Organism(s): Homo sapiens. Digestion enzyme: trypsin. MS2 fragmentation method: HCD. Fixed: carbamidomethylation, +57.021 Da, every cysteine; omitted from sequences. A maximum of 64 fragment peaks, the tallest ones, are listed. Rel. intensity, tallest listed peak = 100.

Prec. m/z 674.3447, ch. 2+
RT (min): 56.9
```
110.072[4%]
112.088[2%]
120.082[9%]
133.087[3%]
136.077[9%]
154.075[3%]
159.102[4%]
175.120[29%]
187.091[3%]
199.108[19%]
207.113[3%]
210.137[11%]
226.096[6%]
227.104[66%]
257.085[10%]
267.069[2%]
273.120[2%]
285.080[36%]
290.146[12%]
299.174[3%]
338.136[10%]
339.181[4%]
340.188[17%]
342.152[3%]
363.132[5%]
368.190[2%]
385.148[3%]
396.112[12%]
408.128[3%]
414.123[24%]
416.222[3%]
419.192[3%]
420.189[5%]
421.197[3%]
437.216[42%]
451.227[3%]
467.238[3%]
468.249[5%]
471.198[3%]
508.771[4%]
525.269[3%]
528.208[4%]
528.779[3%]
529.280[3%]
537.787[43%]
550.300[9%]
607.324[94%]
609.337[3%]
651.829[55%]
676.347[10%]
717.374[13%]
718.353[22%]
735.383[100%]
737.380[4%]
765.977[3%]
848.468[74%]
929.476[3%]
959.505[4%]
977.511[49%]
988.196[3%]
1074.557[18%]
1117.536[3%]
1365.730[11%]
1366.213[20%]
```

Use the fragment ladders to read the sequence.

The precursor's neutral mass is 1346.675 Da, given m/z 674.3447 and charge 2+.

y ladder, starting at 19.018 for water plus a proton, read from the C-terminus:
y1 175.120: +156.102 = R
y2 290.146: +115.026 = D
y3 437.216: +147.070 = F
y4 550.300: +113.084 = L/I
y5 607.324: +57.024 = G
y6 735.383: +128.059 = Q
y7 848.468: +113.085 = L/I
y8 977.511: +129.043 = E
y9 1074.557: +97.046 = P
From the last y ion to the intact peptide (MH+): 273.13 = a gap, perhaps C(+57.02) + L/I, or S + W

Sequence with mass gaps: <gap 273.13>PELQGLFDR. Mass does not tell L from I, so L stands for either.

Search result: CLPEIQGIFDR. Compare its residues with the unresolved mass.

273.13: C[Carbamidomethyl]L, 273.115 by calculation
The whole peptide comes to 1346.665 Da, against 1346.675 measured.

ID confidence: firm
Fragment matches:
Imm-R-17	112.088
Imm-F	120.082
y1	175.120
PE-28 internal	199.108
PE internal	227.104
y2-17	273.120
y2	290.146
IQG internal	299.174
LPE internal	340.188
y7-17^2+	416.222
y3-17	420.189
y3	437.216
PEIQ internal	468.249
PEIQG internal	525.269
y9-18^2+	528.779
y9-18^2+ iso1	529.280
y9^2+	537.787
y4	550.300
y5	607.324
y6-18	717.374
y6-17	718.353
y6	735.383
y7	848.468
y8-18	959.505
y8	977.511
y9	1074.557